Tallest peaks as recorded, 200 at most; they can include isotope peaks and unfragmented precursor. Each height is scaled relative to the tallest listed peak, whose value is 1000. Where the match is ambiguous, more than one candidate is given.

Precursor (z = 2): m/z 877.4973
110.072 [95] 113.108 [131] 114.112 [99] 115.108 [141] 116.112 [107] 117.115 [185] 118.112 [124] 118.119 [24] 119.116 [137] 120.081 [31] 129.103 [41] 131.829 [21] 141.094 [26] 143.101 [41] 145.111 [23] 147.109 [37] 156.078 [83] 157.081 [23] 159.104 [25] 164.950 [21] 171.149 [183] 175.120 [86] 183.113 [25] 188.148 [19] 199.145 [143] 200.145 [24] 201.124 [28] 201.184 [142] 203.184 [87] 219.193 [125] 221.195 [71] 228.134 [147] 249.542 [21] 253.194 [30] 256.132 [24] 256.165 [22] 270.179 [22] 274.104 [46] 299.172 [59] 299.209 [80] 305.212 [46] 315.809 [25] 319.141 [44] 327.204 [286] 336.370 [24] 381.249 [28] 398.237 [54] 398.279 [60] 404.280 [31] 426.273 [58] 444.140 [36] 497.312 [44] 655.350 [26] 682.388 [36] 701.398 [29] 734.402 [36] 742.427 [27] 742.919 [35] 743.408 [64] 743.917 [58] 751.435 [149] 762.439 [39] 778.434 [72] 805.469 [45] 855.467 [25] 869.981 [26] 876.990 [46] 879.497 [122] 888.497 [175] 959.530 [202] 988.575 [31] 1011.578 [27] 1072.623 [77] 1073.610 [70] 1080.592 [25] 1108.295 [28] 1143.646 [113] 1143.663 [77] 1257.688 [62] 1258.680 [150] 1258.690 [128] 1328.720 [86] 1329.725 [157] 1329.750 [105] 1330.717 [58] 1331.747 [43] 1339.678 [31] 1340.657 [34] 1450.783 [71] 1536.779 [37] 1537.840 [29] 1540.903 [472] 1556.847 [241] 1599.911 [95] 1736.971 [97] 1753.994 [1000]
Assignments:
156.078 y1
319.141 y2
751.435 y3
888.497 y4
959.530 y5
1072.623 y6
1143.663 y7
1257.688 y8
1328.720 y9
742.919 y11++
778.434 y12++
199.145 b2
270.179 b3
327.204 b4
426.273 b5
497.312 b6
682.388 b8
734.402 y3-NH3
171.149 a2
299.209 a4
398.279 a5
1753.994 precursor
228.134 int VAG
256.165 int ALA
299.172 int NAL
110.072 imm(H)
305.212 cleaved tag
113.108 reporter ion
114.112 reporter ion
115.108 reporter ion
116.112 reporter ion
117.115 reporter ion
118.112 reporter ion
118.119 reporter ion
119.116 reporter ion
157.081 y1 iso1
Top candidate: VVAGVANALAHK[iTRAQ8plex]YH (confidence 0.99)
Precursor error: -8.1 ppm | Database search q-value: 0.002 | Order taken from the database: none

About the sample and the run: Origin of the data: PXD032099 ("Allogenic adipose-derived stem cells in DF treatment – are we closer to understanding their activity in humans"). Source organism: Homo sapiens. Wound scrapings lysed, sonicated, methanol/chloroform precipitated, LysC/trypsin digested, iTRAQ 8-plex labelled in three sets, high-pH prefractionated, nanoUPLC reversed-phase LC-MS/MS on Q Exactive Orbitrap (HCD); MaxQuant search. Recorded for this sample: material: wound scraping; clinical group: neuropathic diabetic foot ulcer. The sample was digested using trypsin. Acquisition instrument: Q Exactive. Note that fragments of known charge are reported as if singly charged.